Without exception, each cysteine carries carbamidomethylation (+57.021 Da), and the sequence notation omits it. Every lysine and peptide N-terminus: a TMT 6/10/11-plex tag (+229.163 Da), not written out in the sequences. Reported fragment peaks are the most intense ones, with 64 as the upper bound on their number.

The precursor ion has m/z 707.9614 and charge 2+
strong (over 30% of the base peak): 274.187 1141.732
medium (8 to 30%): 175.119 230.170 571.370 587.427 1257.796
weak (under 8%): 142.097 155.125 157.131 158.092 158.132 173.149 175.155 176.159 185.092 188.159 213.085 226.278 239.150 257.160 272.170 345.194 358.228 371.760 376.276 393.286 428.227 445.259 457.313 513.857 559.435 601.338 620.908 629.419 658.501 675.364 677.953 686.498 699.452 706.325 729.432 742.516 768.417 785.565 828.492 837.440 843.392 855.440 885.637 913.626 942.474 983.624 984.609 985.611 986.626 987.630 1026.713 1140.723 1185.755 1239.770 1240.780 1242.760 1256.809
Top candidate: KVVQLDVR
Estimated confidence: near certain
Modifications: only the fixed ones; Elemental formula: C58[13C]8H117N15[15N]2O16; Monoisotopic mass: 1413.9073 Da; Precursor error: +0.6 ppm; Matched intensity: 68%; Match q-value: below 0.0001; Protein: Apoptosis-inducing factor 1, mitochondrial (AIFM1, O95831); Location: 232-239
Fragment ions: 158.09 y1-NH3, 175.12 y1, 230.17 tag ion, 257.16 y2-NH3, 274.19 y2, 457.31 b4++, 513.86 b5++, 559.44 a1, 571.37 b6++, 587.43 b1, 620.91 b7++, 658.50 a2, 686.50 b2, 699.45 prec-NH3++, 729.43 y6, 785.57 b3, 828.49 y7, 913.63 b4, 1026.71 b5, 1141.73 b6

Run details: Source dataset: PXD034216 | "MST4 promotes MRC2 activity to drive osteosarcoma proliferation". The sample material stems from Homo sapiens. Sample details: strain: SaOS-2; material: osteosarcoma cells; tmt mix: MST4 overexpression and empty vector control, three replicates each. Cleavage enzyme: trypsin. The mass spectrometer used was Orbitrap Fusion, with HCD as the fragmentation method.